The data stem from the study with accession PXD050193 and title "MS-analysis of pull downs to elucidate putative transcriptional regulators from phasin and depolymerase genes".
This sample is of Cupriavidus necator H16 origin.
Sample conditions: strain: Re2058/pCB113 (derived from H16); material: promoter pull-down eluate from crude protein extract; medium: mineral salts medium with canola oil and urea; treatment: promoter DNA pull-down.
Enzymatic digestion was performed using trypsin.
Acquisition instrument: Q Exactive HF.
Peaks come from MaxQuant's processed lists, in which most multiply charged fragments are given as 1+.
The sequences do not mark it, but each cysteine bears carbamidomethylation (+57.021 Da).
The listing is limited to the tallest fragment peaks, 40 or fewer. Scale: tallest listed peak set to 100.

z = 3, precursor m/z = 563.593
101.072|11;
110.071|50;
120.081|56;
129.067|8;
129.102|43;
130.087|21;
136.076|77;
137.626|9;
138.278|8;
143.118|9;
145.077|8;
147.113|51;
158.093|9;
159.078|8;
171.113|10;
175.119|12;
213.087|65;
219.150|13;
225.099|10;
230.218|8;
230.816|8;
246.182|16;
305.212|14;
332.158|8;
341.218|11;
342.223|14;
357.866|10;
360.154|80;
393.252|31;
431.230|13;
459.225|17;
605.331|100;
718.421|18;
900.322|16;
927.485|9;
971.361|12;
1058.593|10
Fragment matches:
- 147.11: y1
- 246.18: y2
- 393.25: y3
- 605.33: y5
- 718.42: y6
- 900.32: b7
- 971.36: b8
- 129.10: y1-18
- 130.09: y1-17
- 213.09: internal-PD
- 225.10: internal-SH
- 360.15: internal-PDF
- 459.23: internal-PDFV
- 110.07: imm. H
- 120.08: imm. F
- 136.08: imm. Y
Shortlist: {"YSHSYM[Oxidation]DALPDFVK": "fairly high, 90%"}
Modified residues: oxidation on M6 | Elemental formula: C77H109N17O24S | Monoisotopic mass: 1687.7552 Da | Precursor neutral mass: 1687.757 Da | Residues whose order the peaks leave open: Y1-D7, P10-D11